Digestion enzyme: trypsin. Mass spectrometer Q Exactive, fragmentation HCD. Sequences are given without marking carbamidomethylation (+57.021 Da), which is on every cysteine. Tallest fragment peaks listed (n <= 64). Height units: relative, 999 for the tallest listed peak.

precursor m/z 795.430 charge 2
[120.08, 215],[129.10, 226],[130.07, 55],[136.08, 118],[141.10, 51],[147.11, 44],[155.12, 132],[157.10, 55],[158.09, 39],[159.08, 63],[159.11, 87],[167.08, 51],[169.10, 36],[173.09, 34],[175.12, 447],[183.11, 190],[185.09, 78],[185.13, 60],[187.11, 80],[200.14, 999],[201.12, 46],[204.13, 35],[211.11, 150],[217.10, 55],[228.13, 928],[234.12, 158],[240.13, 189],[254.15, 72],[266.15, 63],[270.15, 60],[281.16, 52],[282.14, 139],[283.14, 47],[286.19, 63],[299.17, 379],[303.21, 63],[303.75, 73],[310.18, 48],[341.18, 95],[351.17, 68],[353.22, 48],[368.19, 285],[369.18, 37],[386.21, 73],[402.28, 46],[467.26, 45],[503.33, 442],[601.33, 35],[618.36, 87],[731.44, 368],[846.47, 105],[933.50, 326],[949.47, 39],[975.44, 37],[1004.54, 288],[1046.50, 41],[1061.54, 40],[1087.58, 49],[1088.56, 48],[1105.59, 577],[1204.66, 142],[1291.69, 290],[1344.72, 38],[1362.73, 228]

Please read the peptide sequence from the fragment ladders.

With m/z 795.430 and charge 2+, the precursor has a neutral mass of 1588.845 Da.

Reading the y ions from the C-terminus, with water plus a proton (19.018) as the start:
y1 175.12: +156.10 = R
y2 303.21: +128.09 = K
y3 402.28: +99.07 = V
y4 503.33: +101.05 = T
y5 618.36: +115.03 = D
y6 731.44: +113.08 = L/I
y7 846.47: +115.03 = D
y8 933.50: +87.03 = S
y9 1004.54: +71.04 = A
y10 1105.59: +101.05 = T
y11 1204.66: +99.07 = V
y12 1291.69: +87.03 = S
y13 1362.73: +71.04 = A
Intact peptide (MH+) less the final y ion: 227.12 = maybe A + R, or L/I + N, or Q + V; order not shown

b fragments, read from the N-terminus, starting with one proton (1.007):
b2 228.13: +227.12 = maybe A + R, or L/I + N, or Q + V; order not shown
b3 299.17: +71.04 = A
b4 386.21: +87.04 = S

Reading, N- to C-terminus: [gap 227.12]ASVTASDLDTVKR (unresolved stretches are given as masses). L = Leu or Ile.

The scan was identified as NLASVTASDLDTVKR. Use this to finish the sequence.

227.12: NL, 227.127 by calculation
Total: 1588.842 Da calculated, 1588.845 Da from the precursor.

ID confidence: 99%
Annotated peaks: 200.14 = a2, 228.13 = b2, 1105.59 = y10, 175.12 = y1, 503.33 = y4, 299.17 = b3, 731.44 = y6, 933.50 = y8, 1291.69 = y12, 1004.54 = y9, 368.19 = b4-H2O, 1362.73 = y13, 183.11 = internal VT-H2O, 211.11 = b2-NH3, 1204.66 = y11, 282.14 = b3-NH3, 846.47 = y7, 618.36 = y5, 159.11 = internal SV-CO, 187.11 = internal SV, 386.21 = b4, 303.21 = y2, 286.19 = y2-NH3, 159.08 = internal AS, 185.13 = internal LA, 281.16 = b3-H2O, 1087.58 = y10-H2O, 1088.56 = y10-NH3, 402.28 = y3, 201.12 = internal VT, 467.26 = y8++, 158.09 = y1-NH3, 1344.72 = y13-H2O, 169.10 = internal SV-H2O, 601.33 = y5-NH3, 173.09 = internal TA